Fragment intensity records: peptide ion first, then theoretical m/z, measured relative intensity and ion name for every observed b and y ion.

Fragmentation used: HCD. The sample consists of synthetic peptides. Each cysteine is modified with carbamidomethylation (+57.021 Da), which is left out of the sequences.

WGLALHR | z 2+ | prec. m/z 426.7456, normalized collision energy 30
666.405: 100 = y6
496.299: 54 = y4
175.119: 39 = y1
609.383: 32 = y5
244.108: 28 = b2
425.262: 24 = y3
312.178: 21 = y2
357.192: 5 = b3
305.195: 4 = y5(2+)
333.706: 4 = y6(2+)
248.653: 3 = y4(2+)
428.229: 1 = b4

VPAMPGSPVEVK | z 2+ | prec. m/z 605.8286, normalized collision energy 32
812.451: 100 = y8
268.166: 43 = b3
556.294: 25 = y11(2+)
197.128: 22 = b2
399.206: 16 = b4
406.729: 15 = y8(2+)
1014.529: 15 = y10
943.492: 13 = y9
571.345: 11 = y5
246.181: 10 = y2
472.250: 9 = y9(2+)
715.398: 7 = y7
147.113: 7 = y1
1111.582: 3 = y11
375.224: 3 = y3
658.377: 3 = y6
965.476: 3 = b10
640.312: 1 = b7
836.433: 1 = b9
737.365: 1 = b8
474.292: 1 = y4
496.259: 1 = b5
1064.544: 1 = b11

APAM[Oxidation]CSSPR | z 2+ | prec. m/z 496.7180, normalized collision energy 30
461.199: 100 = y8(2+)
824.339: 28 = y7
606.266: 24 = y5
169.097: 20 = b2
753.302: 16 = y6
446.236: 7 = y4
175.119: 7 = y1
240.134: 6 = b3
272.172: 5 = y2
377.155: 4 = y6(2+)
387.170: 2 = b4
359.204: 2 = y3
412.673: 2 = y7(2+)
921.392: 2 = y8

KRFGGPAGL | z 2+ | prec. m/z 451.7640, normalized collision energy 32
546.315: 100 = b5
189.123: 92 = y2
714.405: 86 = b7
771.426: 81 = b8
132.102: 76 = y1
322.187: 74 = b6(2+)
357.706: 72 = b7(2+)
386.217: 30 = b8(2+)
774.426: 16 = y8
357.213: 15 = y4
643.367: 12 = b6
285.203: 12 = b2
489.293: 11 = b4
273.661: 10 = b5(2+)
414.235: 6 = y5
260.160: 4 = y3
432.272: 2 = b3